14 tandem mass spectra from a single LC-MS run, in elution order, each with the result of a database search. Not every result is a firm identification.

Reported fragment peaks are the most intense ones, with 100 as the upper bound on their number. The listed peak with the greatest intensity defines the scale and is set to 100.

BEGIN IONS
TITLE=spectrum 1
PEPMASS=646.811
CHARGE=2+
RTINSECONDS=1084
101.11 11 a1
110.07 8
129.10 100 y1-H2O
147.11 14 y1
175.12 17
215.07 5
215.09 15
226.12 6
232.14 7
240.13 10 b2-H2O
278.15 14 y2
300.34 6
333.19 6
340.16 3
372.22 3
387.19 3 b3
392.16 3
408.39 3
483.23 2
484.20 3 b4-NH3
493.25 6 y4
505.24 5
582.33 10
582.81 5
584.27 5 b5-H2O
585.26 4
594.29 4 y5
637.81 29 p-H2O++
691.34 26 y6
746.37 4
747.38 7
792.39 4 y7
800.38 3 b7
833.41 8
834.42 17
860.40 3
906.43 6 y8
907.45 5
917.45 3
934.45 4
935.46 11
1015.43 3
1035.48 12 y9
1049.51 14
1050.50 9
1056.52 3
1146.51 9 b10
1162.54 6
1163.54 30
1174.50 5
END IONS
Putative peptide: KEENTPTSQMK (prob. 0.99)
PTMs: none
Species: Mus musculus
Measured neutral mass: 1291.607 Da
Likely interfering peptide: KNNTSENGLTGR (2+), giving y1 = 175.12 | y2 = 232.14 | y3 = 333.19 | y7 = 746.37 | y8 = 833.41 | y11 = 1162.54

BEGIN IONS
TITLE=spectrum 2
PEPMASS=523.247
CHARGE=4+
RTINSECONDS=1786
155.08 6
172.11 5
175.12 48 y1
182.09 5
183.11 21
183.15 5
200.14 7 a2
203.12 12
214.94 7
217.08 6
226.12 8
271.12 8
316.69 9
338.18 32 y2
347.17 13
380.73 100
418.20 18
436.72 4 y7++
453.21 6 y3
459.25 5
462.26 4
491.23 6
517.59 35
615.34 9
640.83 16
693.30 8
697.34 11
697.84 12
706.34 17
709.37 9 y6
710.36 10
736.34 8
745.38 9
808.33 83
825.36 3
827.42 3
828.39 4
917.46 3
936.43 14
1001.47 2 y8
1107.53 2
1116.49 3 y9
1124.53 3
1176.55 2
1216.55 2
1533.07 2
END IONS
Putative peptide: QVDESSTKVDEYGAKDYR (prob. 0.90)
PTMs: none
Species: Mus musculus
Measured neutral mass: 2088.959 Da

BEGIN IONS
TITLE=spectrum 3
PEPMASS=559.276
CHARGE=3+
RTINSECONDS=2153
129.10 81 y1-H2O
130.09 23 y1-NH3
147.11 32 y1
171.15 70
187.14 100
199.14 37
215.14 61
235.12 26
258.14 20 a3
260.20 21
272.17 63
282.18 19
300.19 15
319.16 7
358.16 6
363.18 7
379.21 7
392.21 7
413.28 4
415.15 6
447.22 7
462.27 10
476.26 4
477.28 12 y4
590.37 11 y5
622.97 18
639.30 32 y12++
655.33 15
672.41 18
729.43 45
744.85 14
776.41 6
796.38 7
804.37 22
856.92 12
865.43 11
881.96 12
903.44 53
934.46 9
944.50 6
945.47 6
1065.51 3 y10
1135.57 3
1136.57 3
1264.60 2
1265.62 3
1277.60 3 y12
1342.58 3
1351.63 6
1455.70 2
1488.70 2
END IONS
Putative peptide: TPSLPDSDSGELSSRK (prob. 0.90)
PTMs: none
Species: Mus musculus
Measured neutral mass: 1674.806 Da
Likely interfering peptide: TIVEEVQDGK (2+), giving b2 = 215.14 | y3 = 319.16 | y4 = 447.22 | y7 = 804.37 | y8 = 903.44

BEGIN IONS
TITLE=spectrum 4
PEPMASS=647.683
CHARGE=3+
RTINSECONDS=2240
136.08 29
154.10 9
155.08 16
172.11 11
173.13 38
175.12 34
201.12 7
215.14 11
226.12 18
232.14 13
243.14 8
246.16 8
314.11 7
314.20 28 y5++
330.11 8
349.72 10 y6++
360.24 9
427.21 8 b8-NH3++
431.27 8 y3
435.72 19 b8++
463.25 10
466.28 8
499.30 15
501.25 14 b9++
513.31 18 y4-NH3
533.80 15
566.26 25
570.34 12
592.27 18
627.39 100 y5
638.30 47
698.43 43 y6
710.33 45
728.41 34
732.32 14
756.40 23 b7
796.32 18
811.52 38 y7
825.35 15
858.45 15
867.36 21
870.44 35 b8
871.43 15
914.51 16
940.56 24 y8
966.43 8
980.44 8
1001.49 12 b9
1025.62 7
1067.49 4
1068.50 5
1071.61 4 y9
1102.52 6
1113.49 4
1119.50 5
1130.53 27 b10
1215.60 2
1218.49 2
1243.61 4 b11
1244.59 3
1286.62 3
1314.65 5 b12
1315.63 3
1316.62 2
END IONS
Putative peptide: AERTGLQNMELAPVQRK (prob. 0.90)
PTMs: none
Species: Mus musculus
Measured neutral mass: 1940.027 Da

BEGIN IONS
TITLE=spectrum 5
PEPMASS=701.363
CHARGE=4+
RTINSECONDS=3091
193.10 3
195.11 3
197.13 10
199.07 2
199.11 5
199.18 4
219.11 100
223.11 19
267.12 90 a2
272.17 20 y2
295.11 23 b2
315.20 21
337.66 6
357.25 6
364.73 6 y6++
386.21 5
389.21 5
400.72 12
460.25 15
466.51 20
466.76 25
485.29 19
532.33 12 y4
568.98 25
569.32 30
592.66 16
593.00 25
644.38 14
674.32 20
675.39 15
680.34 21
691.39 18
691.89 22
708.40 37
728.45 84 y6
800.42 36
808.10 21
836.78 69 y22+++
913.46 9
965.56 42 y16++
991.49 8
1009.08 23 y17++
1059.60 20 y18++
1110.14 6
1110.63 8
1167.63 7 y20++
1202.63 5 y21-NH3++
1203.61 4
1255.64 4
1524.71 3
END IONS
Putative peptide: YMSSDTTSPELREHLAQKPVFLPR (prob. 0.90)
PTMs: none
Species: Mus musculus
Measured neutral mass: 2801.423 Da

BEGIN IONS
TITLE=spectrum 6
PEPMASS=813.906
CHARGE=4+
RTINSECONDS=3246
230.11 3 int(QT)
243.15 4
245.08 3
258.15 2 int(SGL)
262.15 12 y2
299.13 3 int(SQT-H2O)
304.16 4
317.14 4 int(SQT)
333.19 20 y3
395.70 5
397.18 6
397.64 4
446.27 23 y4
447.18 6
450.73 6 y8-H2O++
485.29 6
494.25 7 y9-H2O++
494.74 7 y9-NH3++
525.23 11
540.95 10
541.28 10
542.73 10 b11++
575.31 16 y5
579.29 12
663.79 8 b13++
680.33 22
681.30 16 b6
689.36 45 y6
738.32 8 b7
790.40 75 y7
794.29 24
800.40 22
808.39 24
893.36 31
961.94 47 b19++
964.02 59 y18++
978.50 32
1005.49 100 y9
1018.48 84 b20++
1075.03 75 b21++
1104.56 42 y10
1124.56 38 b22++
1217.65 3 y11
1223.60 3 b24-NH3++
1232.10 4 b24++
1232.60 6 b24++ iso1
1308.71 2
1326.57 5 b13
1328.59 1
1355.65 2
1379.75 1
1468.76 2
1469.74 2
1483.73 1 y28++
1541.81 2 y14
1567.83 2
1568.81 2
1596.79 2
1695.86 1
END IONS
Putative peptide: SAQEHQGMASGLEGTARPNILVSQTNELASR (prob. 0.99)
PTMs: none
Species: Mus musculus
Measured neutral mass: 3251.595 Da

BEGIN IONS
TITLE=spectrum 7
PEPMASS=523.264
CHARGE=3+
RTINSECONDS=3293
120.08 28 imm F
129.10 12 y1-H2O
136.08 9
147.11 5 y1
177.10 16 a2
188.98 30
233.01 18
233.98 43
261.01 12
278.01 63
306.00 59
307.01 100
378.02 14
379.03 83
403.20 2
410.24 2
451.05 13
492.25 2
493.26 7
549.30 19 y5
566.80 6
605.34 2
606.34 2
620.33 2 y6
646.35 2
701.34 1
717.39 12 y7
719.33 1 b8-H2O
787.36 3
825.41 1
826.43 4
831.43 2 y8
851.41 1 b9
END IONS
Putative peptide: GFGTSSSLNPAPSAFK (prob. 0.90)
PTMs: none
Species: Mus musculus
Measured neutral mass: 1566.770 Da

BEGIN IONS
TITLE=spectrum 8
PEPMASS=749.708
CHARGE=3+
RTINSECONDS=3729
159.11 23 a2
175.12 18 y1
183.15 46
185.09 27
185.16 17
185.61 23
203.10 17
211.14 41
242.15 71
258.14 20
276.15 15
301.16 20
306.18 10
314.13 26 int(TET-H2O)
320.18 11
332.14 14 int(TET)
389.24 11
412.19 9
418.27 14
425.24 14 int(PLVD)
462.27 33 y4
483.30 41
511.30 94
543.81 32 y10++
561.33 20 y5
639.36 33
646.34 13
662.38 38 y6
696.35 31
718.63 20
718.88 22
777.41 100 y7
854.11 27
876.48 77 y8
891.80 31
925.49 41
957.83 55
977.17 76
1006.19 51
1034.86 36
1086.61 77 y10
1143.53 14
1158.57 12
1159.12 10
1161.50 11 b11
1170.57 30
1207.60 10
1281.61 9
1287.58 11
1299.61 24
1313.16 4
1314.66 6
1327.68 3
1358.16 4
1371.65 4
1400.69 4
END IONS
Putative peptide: SVNGQQSTETEPLVDTVSSIR (prob. 0.90)
PTMs: none
Species: Mus musculus
Measured neutral mass: 2246.102 Da
Likely interfering peptide: SRGPIQSSGPTIQDYLNRPRPTWEEVKEQLEK (5+), giving y2 = 276.15 | b3 = 301.16 | b5 = 511.30 | b6 = 639.36 | y5 = 646.34

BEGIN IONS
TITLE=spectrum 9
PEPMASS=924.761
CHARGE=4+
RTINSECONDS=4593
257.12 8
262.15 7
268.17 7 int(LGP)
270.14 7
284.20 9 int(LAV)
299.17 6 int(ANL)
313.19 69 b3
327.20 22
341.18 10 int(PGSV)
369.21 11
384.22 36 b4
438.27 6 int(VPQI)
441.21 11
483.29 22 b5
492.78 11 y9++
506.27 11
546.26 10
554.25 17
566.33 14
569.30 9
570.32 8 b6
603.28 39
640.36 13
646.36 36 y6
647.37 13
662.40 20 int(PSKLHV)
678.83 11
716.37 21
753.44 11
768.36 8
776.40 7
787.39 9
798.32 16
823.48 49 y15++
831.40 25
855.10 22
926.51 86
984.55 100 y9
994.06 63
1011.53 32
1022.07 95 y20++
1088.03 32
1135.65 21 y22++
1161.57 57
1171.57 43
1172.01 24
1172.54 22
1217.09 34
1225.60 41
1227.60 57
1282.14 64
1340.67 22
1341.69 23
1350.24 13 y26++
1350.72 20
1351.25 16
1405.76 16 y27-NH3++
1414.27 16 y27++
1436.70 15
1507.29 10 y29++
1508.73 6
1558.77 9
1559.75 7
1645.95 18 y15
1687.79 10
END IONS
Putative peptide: AQLAVSLSVQQETANLGPGSVPSKLHVPQIPTMAVK (prob. 0.90)
PTMs: none
Species: Mus musculus
Measured neutral mass: 3695.015 Da

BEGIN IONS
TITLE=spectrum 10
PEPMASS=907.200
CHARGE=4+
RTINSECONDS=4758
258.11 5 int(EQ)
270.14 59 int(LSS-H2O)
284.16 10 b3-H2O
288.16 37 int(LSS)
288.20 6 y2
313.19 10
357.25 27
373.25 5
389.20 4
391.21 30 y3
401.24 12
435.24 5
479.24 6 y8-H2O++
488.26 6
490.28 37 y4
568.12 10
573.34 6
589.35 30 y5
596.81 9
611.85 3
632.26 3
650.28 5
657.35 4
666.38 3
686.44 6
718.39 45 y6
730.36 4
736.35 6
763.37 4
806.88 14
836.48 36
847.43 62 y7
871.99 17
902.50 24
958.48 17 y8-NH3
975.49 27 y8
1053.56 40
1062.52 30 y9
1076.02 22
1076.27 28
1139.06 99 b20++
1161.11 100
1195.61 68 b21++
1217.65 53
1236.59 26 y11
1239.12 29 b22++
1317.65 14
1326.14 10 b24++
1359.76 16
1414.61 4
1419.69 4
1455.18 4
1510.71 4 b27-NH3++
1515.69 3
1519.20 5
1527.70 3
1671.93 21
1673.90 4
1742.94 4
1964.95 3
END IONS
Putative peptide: STLSTQLEEQERRFQATEAALSSSQEEVVCLR (prob. 0.90)
PTMs: none
Measured neutral mass: 3624.771 Da

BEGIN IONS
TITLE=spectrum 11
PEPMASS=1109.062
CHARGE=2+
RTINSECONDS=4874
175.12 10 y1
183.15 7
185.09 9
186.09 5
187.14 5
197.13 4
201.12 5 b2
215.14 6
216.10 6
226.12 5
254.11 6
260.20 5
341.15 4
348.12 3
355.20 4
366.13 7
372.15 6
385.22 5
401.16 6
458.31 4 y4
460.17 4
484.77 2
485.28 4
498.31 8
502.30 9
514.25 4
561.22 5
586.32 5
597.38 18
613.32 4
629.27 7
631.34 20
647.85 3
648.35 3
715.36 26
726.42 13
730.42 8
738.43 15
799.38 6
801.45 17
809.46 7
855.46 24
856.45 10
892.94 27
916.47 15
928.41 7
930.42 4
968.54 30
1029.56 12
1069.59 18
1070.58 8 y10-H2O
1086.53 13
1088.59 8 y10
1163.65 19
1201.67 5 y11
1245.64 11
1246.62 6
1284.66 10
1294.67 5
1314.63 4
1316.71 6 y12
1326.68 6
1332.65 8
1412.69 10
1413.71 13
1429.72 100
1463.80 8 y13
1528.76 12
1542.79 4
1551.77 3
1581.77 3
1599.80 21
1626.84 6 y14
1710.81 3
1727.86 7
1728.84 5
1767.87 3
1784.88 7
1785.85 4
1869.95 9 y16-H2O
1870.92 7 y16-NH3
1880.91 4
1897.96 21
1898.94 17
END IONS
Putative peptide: ISENFYFDLNSDSVKGLLR (prob. 0.90)
PTMs: none
Measured neutral mass: 2216.109 Da
Likely interfering peptide: REVLVEEITSQEDAQGLPSSELDAVENQLK (3+), giving y2 = 260.20 | b3 = 385.22 | y4 = 502.30 | b5 = 597.38 | y5 = 631.34 | y7 = 801.45 | b7 = 855.46 | y8 = 916.47 | b8 = 968.54 | y9 = 1029.56 | b9 = 1069.59 | y11 = 1245.64 | b12 = 1413.71 | y13 = 1429.72 | b13 = 1528.76 | b17 = 1897.96

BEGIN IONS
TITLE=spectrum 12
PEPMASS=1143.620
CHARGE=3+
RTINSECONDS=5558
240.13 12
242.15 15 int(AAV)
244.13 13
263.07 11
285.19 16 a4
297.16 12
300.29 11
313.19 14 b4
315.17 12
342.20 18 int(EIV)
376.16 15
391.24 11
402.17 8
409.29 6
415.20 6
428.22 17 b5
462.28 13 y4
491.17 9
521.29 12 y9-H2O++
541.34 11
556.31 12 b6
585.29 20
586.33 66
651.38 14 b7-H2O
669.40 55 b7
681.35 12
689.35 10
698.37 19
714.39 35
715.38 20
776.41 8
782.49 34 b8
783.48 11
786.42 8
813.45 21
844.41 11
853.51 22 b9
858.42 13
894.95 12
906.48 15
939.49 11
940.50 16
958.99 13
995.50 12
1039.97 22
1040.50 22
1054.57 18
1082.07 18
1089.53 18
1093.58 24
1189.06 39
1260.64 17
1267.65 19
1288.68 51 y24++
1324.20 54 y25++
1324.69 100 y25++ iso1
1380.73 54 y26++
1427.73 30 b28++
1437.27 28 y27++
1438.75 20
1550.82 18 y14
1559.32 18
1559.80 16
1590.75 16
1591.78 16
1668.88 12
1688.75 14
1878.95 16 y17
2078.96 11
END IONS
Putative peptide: AAAVDKLLAGDEIVAINDVSLSGFRQEAICLVK (prob. 0.90)
PTMs: none
Species: Mus musculus
Measured neutral mass: 3427.838 Da

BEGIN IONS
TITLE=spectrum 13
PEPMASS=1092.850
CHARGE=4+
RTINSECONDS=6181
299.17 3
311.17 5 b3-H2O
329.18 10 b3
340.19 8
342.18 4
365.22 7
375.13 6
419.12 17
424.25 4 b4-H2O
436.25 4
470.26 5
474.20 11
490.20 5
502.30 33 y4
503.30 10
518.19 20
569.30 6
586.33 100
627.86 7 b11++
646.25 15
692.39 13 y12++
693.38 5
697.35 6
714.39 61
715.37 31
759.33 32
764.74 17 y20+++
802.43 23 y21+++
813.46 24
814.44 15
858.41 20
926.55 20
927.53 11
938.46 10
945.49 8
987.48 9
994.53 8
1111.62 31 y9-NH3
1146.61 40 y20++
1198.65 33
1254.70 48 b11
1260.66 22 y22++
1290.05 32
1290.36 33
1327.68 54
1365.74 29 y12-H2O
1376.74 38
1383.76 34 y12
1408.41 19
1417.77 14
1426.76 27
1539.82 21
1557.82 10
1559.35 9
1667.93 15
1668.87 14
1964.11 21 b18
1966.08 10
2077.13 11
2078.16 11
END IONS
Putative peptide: LQSLSDDLRLLPALTVLDIHDNQLTSLPSAIRELDNLQK (prob. 0.60)
Measured neutral mass: 4367.371 Da

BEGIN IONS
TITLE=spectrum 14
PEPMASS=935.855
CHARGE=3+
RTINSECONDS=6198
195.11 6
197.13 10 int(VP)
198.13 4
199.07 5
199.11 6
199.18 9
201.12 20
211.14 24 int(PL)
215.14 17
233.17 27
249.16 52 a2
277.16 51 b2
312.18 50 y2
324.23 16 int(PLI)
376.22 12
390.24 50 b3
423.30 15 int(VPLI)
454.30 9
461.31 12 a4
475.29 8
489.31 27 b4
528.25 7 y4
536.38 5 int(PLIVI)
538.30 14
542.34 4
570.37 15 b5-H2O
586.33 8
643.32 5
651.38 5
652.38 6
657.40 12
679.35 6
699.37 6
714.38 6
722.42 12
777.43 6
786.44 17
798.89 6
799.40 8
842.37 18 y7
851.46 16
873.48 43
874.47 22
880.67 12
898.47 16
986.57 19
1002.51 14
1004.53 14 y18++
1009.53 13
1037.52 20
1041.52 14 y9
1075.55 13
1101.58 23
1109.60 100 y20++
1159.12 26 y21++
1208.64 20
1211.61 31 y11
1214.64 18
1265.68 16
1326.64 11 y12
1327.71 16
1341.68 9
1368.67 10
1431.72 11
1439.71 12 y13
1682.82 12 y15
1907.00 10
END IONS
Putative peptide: YILVVPLIVINELDGLAKGQETDHR (prob. 0.99)
PTMs: none
Species: Mus musculus
Measured neutral mass: 2804.543 Da

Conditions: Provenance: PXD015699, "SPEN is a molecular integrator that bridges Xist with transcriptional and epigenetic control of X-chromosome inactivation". Sample species: Mus musculus. Nuclear extracts from 50 million cells, sonication and Benzonase digestion, overnight GFP-trap magnetic agarose immunoprecipitation, five washes. Sample details: material: nuclear extract; extract: GFP-trap immunoprecipitate. Protease used: trypsin. For these measurements the instrument was Q Exactive HF-X and fragmentation was done by HCD.